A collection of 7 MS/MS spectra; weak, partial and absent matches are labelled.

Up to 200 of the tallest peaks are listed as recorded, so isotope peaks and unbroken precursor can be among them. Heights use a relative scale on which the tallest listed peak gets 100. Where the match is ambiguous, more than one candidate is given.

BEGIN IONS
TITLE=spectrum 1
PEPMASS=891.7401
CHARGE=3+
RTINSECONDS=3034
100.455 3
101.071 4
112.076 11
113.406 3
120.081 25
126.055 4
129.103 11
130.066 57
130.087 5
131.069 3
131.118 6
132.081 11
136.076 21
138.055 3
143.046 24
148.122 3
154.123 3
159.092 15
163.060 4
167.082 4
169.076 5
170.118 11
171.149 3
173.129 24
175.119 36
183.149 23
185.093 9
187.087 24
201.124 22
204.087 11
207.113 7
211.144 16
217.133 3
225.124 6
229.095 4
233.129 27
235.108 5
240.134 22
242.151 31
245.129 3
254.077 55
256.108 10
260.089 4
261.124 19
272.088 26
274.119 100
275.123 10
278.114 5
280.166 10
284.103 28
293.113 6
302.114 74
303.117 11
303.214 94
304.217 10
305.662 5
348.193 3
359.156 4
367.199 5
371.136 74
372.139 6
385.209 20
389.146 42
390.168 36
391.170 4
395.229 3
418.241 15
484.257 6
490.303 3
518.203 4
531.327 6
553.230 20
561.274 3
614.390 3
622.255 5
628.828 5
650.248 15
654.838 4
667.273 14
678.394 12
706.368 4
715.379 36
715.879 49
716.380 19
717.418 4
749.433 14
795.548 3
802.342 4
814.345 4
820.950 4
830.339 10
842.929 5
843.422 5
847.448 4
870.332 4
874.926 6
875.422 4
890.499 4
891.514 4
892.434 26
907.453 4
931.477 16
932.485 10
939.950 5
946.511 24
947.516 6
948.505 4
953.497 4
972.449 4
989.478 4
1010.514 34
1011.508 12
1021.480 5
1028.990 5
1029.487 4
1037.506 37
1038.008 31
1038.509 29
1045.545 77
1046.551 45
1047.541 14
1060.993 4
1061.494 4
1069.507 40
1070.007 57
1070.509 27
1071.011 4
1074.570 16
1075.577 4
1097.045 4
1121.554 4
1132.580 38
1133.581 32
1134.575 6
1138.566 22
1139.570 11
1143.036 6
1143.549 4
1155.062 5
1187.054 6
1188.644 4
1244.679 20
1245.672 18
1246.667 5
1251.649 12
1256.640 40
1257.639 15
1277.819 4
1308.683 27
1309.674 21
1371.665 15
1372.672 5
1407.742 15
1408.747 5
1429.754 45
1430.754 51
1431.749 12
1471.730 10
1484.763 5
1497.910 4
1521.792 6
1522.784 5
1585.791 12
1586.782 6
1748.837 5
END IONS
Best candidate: DWSFPYEYNYGLQGGM[+15.9949]AFLDKR
Estimated probability: 0.99
PTMs: oxidation on M16; Molecular formula: C124H169N29O36S; Monoisotopic mass: 2672.2006 Da; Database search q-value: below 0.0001; Organism: Mus musculus; Neutral mass: 2672.198 Da; Order not fixed by the main ion series: D1-W2, P5-E7, G15-M16
Ion assignments:
m/z 101.071: Imm-Q
m/z 120.081: Imm-F
m/z 136.076: Imm-Y
m/z 159.092: Imm-W
m/z 175.119: y1
m/z 274.119: a2
m/z 275.123: a2 13C
m/z 284.103: b2-H2O
m/z 302.114: b2
m/z 303.117: b2 13C
m/z 303.214: y2
m/z 304.217: y2 13C
m/z 371.136: b3-H2O
m/z 372.139: b3-H2O 13C
m/z 389.146: b3
m/z 390.168: PYE internal
m/z 391.170: PYE internal 13C
m/z 418.241: y3
m/z 518.203: b4-H2O
m/z 531.327: y4
m/z 553.230: PYEY internal
m/z 561.274: y10-NH3²⁺
m/z 654.838: y12²⁺
m/z 667.273: PYEYN internal
m/z 678.394: y5
m/z 749.433: y6
m/z 830.339: PYEYNY internal
m/z 842.929: y15-CH4SO²⁺
m/z 874.926: y15²⁺
m/z 875.422: y15²⁺ 13C
m/z 946.511: y9-CH4SO
m/z 947.516: y9-CH4SO 13C
m/z 953.497: y8
m/z 1010.514: y9
m/z 1011.508: y9 13C
m/z 1037.506: y18-CH4SO²⁺
m/z 1038.008: y18-CH4SO²⁺ 13C
m/z 1038.509: y18-CH4SO²⁺ 13C2
m/z 1060.993: y18-NH3²⁺
m/z 1061.494: y18-NH3²⁺ 13C
m/z 1069.507: y18²⁺
m/z 1070.007: y18²⁺ 13C
m/z 1070.509: y18²⁺ 13C2
m/z 1071.011: y18²⁺ 13C3
m/z 1074.570: y10-CH4SO
m/z 1075.577: y10-CH4SO 13C
m/z 1121.554: y10-NH3
m/z 1138.566: y10
m/z 1139.570: y10 13C
m/z 1143.036: y19²⁺
m/z 1244.679: y12-CH4SO
m/z 1245.672: y12-CH4SO 13C
m/z 1246.667: y12-CH4SO 13C2
m/z 1251.649: y11
m/z 1308.683: y12
m/z 1407.742: y13-CH4SO
m/z 1408.747: y13-CH4SO 13C
m/z 1471.730: y13
m/z 1521.792: y14-CH4SO
m/z 1522.784: y14-CH4SO 13C
m/z 1585.791: y14
m/z 1586.782: y14 13C
m/z 1748.837: y15

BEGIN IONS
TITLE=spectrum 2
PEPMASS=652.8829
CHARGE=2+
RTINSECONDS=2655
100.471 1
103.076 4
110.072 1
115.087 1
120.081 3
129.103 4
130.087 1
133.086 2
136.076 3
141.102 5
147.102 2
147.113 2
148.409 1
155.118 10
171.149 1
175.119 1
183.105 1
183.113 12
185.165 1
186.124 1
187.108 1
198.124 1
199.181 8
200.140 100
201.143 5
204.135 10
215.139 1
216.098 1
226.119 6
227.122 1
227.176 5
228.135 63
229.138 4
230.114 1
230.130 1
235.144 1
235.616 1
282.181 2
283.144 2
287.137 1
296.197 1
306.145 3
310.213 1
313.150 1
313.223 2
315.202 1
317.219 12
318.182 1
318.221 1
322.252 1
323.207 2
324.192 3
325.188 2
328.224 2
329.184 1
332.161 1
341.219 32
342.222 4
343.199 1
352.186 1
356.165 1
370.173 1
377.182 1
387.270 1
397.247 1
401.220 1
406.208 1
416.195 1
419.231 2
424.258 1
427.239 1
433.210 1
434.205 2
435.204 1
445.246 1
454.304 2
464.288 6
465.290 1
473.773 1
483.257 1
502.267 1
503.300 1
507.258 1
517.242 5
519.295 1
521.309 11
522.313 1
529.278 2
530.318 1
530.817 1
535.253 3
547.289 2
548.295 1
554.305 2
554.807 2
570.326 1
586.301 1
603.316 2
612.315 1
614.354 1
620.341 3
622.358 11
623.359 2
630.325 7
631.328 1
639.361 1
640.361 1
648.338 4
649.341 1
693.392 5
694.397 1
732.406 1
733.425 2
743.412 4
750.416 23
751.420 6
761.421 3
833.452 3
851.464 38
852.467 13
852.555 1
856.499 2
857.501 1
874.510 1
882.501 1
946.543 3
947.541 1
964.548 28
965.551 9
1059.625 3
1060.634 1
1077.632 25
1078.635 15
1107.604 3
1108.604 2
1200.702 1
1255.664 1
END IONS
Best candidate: NILLTGATGFLGK
Estimated probability: 0.99
PTMs: none; Molecular formula: C60H101N15O17; Monoisotopic mass: 1303.7500 Da; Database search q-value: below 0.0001; Organism: Mus musculus; Neutral mass: 1303.751 Da; Order not fixed by the main ion series: N1-I2
Ion assignments:
m/z 120.081: Imm-F
m/z 129.103: y1-H2O
m/z 130.087: y1-NH3
m/z 147.113: y1
m/z 186.124: y2-H2O
m/z 187.108: y2-NH3
m/z 199.181: IL-CO internal
m/z 200.140: a2
m/z 201.143: a2 13C
m/z 204.135: y2
m/z 215.139: LT internal
m/z 227.176: IL internal
m/z 228.135: b2
m/z 229.138: b2 13C
m/z 230.114: TGA internal
m/z 287.137: GATG internal
m/z 306.145: TGF internal
m/z 310.213: LLT-H2O internal
m/z 313.223: a3
m/z 317.219: y3
m/z 318.182: GFL internal
m/z 318.221: y3 13C
m/z 323.207: b3-H2O
m/z 324.192: b3-NH3
m/z 328.224: LLT internal
m/z 341.219: b3
m/z 342.222: b3 13C
m/z 343.199: LTGA internal
m/z 377.182: ATGF internal
m/z 419.231: TGFL internal
m/z 454.304: b4
m/z 464.288: y4
m/z 465.290: y4 13C
m/z 473.773: y10-H2O²⁺
m/z 521.309: y5
m/z 522.313: y5 13C
m/z 530.318: y11-H2O²⁺
m/z 530.817: y11-H2O²⁺ 13C
m/z 622.358: y6
m/z 623.359: y6 13C
m/z 693.392: y7
m/z 694.397: y7 13C
m/z 732.406: y8-H2O
m/z 750.416: y8
m/z 751.420: y8 13C
m/z 833.452: y9-H2O
m/z 851.464: y9
m/z 852.467: y9 13C
m/z 946.543: y10-H2O
m/z 947.541: y10-H2O 13C
m/z 964.548: y10
m/z 965.551: y10 13C
m/z 1059.625: y11-H2O
m/z 1060.634: y11-H2O 13C
m/z 1077.632: y11
m/z 1078.635: y11 13C

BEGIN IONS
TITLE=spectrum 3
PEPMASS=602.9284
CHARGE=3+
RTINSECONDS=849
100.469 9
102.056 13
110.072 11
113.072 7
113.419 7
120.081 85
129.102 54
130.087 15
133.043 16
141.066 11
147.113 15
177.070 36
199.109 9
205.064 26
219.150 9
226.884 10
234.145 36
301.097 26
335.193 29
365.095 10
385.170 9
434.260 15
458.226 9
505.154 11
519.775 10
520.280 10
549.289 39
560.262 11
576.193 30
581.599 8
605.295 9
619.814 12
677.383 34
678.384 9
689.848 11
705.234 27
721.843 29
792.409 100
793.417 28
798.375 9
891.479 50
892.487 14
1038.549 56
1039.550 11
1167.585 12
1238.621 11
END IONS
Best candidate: M[+15.9949]GC[+57.0215]GM[+15.9949]AEFVDKDVTSK
Estimated probability: 0.99
PTMs: oxidation on M1, carbamidomethylation on C3 and oxidation on M5; Molecular formula: C73H119N19O28S3; Monoisotopic mass: 1805.7634 Da; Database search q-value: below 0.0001; Neutral mass: 1805.763 Da; Order not fixed by the main ion series: M1-G2, G4-M5
Ion assignments:
m/z 102.056: Imm-E
m/z 120.081: Imm-F
m/z 129.102: y1-H2O
m/z 130.087: y1-NH3
m/z 133.043: Imm-C(cam)
m/z 141.066: b2-CH4SO
m/z 147.113: y1
m/z 177.070: a2
m/z 205.064: b2
m/z 234.145: y2
m/z 301.097: b3-CH4SO
m/z 335.193: y3
m/z 365.095: b3
m/z 434.260: y4
m/z 458.226: VDKD internal
m/z 505.154: b5-CH4SO
m/z 519.775: y9²⁺
m/z 520.280: y9²⁺ 13C
m/z 549.289: y5
m/z 576.193: b6-CH4SO
m/z 581.599: precursor-CH4SO³⁺
m/z 619.814: y11²⁺
m/z 677.383: y6
m/z 678.384: y6 13C
m/z 689.848: y13-CH4SO²⁺
m/z 705.234: b7-CH4SO
m/z 721.843: y13²⁺
m/z 792.409: y7
m/z 793.417: y7 13C
m/z 891.479: y8
m/z 892.487: y8 13C
m/z 1038.549: y9
m/z 1039.550: y9 13C
m/z 1167.585: y10
m/z 1238.621: y11

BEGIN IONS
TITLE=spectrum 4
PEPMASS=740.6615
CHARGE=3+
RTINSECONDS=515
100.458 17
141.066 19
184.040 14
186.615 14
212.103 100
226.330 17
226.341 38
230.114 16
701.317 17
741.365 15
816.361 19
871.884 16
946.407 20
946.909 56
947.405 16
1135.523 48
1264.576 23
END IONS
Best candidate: GTAVMETEHEEGEGKETTER
Estimated probability: 0.90
PTMs: none; Molecular formula: C88H142N26O39S; Monoisotopic mass: 2218.9648 Da; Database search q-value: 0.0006; Neutral mass: 2218.963 Da; Order not fixed by the main ion series: G1-A3, M5-E6, T7-E8, E11-R20
Ion assignments:
m/z 141.066: b2-H2O
m/z 212.103: b3-H2O
m/z 230.114: b3
m/z 701.317: y12²⁺
m/z 816.361: y14²⁺
m/z 871.884: y15-H2O²⁺
m/z 946.407: y16²⁺
m/z 1135.523: y10
m/z 1264.576: y11

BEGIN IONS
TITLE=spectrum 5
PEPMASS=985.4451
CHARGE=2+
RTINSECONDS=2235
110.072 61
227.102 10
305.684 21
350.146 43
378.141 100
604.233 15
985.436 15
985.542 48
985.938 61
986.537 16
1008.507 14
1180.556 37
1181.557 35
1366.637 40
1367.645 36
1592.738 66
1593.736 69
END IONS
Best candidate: [-17.0265]-QEHPEWGDEQLFQTSR
Estimated probability: 0.90
PTMs: cyclisation to pyroglutamate on the N-terminus; Molecular formula: C86H120N24O30; Monoisotopic mass: 1968.8602 Da; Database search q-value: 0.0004; Organism: Mus musculus; Neutral mass: 1968.876 Da; Order not fixed by the main ion series: Q1-H3, P4-E5, G7-D8, E9-R16
Ion assignments:
m/z 110.072: Imm-H
m/z 227.102: PE internal
m/z 350.146: a3
m/z 378.141: b3
m/z 604.233: b5
m/z 985.436: precursor²⁺
m/z 1008.507: y8
m/z 1180.556: y10
m/z 1181.557: y10 13C
m/z 1366.637: y11
m/z 1367.645: y11 13C
m/z 1592.738: y13
m/z 1593.736: y13 13C

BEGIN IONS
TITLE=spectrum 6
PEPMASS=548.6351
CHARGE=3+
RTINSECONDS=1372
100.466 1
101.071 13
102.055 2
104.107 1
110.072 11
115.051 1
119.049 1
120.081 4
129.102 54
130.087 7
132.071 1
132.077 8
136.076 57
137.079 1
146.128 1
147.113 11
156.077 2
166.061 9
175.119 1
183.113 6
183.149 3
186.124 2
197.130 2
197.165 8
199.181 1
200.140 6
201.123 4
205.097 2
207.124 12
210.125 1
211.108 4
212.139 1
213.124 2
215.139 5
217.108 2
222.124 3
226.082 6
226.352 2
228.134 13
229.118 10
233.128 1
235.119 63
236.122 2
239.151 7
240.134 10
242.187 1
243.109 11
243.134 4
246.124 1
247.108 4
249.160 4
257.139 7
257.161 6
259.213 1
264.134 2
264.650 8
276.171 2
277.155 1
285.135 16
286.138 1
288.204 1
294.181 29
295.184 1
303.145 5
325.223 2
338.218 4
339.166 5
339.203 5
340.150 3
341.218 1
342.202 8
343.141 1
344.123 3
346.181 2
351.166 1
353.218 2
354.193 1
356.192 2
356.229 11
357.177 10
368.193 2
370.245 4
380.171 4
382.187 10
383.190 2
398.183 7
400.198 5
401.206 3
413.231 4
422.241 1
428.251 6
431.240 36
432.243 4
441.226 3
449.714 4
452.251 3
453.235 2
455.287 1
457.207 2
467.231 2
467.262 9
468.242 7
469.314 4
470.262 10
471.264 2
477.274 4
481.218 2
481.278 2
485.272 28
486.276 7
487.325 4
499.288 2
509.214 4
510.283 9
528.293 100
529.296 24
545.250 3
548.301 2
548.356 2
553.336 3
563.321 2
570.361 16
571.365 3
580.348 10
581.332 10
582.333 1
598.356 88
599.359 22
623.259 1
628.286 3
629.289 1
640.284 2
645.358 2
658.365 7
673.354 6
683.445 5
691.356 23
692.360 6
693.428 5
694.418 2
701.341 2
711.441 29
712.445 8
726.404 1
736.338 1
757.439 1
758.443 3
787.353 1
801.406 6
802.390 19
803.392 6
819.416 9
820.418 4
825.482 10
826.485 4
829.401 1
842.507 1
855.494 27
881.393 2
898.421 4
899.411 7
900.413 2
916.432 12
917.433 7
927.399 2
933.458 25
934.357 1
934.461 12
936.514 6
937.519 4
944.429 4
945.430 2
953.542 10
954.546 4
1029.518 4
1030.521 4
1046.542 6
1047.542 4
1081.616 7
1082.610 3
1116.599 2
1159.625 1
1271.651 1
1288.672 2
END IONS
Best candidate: KQVEILNQYPHFK
Estimated probability: 0.99
PTMs: none; Molecular formula: C77H118N20O20; Monoisotopic mass: 1642.8831 Da; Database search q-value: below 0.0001; Organism: Mus musculus; Neutral mass: 1642.883 Da; Order not fixed by the main ion series: K1-Q2
Ion assignments:
m/z 101.071: Imm-Q
m/z 102.055: Imm-E
m/z 110.072: Imm-H
m/z 120.081: b2-H2O²⁺
m/z 129.102: y1-H2O
m/z 130.087: y1-NH3
m/z 136.076: Imm-Y
m/z 137.079: Imm-Y 13C
m/z 147.113: y1
m/z 200.140: QV-CO internal
m/z 201.123: VE-CO internal
m/z 207.124: PH-CO internal
m/z 211.108: VE-H2O internal
m/z 215.139: EI-CO internal
m/z 228.134: QV internal
m/z 229.118: VE internal
m/z 235.119: PH internal
m/z 236.122: PH internal 13C
m/z 239.151: b2-H2O
m/z 240.134: b2-NH3
m/z 243.109: NQ internal
m/z 243.134: EI internal
m/z 257.139: HF-CO internal
m/z 257.161: b2
m/z 264.650: y4²⁺
m/z 276.171: y2-H2O
m/z 277.155: y2-NH3
m/z 285.135: HF internal
m/z 286.138: HF internal 13C
m/z 294.181: y2
m/z 295.184: y2 13C
m/z 338.218: b3-H2O
m/z 339.166: QVE-H2O internal
m/z 339.203: b3-NH3
m/z 341.218: ILN internal
m/z 342.202: VEI internal
m/z 346.181: y5²⁺
m/z 356.192: LNQ internal
m/z 356.229: b3
m/z 357.177: QVE internal
m/z 382.187: PHF internal
m/z 383.190: PHF internal 13C
m/z 398.183: YPH internal
m/z 413.231: y3-H2O
m/z 431.240: y3
m/z 432.243: y3 13C
m/z 455.287: VEIL internal
m/z 467.231: y7²⁺
m/z 467.262: b4-H2O
m/z 468.242: b4-NH3
m/z 470.262: QVEI internal
m/z 471.264: QVEI internal 13C
m/z 477.274: b8²⁺
m/z 485.272: b4
m/z 486.276: b4 13C
m/z 510.283: y4-H2O
m/z 528.293: y4
m/z 529.296: y4 13C
m/z 545.250: YPHF internal
m/z 570.361: a5
m/z 571.365: a5 13C
m/z 580.348: b5-H2O
m/z 581.332: b5-NH3
m/z 582.333: b5-NH3 13C
m/z 598.356: b5
m/z 599.359: b5 13C
m/z 683.445: a6
m/z 691.356: y5
m/z 692.360: y5 13C
m/z 693.428: b6-H2O
m/z 694.418: b6-NH3
m/z 711.441: b6
m/z 712.445: b6 13C
m/z 802.390: y6-NH3
m/z 803.392: y6-NH3 13C
m/z 819.416: y6
m/z 820.418: y6 13C
m/z 825.482: b7
m/z 826.485: b7 13C
m/z 916.432: y7-NH3
m/z 917.433: y7-NH3 13C
m/z 933.458: y7
m/z 934.461: y7 13C
m/z 936.514: b8-NH3
m/z 937.519: b8-NH3 13C
m/z 953.542: b8
m/z 954.546: b8 13C
m/z 1029.518: y8-NH3
m/z 1030.521: y8-NH3 13C
m/z 1046.542: y8
m/z 1047.542: y8 13C
m/z 1116.599: b9
m/z 1159.625: y9
m/z 1271.651: y10-NH3
m/z 1288.672: y10

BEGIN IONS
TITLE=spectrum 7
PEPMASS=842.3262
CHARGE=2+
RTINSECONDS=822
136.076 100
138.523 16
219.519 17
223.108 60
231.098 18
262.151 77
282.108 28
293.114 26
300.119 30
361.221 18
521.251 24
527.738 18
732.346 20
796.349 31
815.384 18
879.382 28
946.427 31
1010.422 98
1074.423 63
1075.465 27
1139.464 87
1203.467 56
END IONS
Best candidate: ETSYEMM[+15.9949]M[+15.9949]QC[+57.0215]VSR
Estimated probability: 0.70
Not ruled out: ETSYEM[+15.9949]MM[+15.9949]QC[+57.0215]VSR - 0.25
Organism: Mus musculus; Neutral mass: 1682.638 Da
Ion assignments (best match):
m/z 136.076: Imm-Y
m/z 231.098: b2
m/z 262.151: y2
m/z 293.114: YE internal
m/z 300.119: b3-H2O
m/z 361.221: y3
m/z 521.251: y4
m/z 732.346: y6-CH4SO
m/z 796.349: y6
m/z 879.382: y7-CH4SO
m/z 1010.422: y8-CH4SO
m/z 1074.423: y8
m/z 1139.464: y9-CH4SO
m/z 1203.467: y9

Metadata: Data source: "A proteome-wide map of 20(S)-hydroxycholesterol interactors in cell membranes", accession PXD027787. The sample was prepared from Mus musculus. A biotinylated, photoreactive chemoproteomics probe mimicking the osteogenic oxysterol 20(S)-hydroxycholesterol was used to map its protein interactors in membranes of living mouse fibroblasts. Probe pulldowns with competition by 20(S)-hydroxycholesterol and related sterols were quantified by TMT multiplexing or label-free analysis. Recorded for this sample: strain: NIH3T3; material: cell lysate; extract: biotinylated 20(S)-hydroxycholesterol probe pulldown. Proteins were digested with trypsin. Fragmentation method: HCD.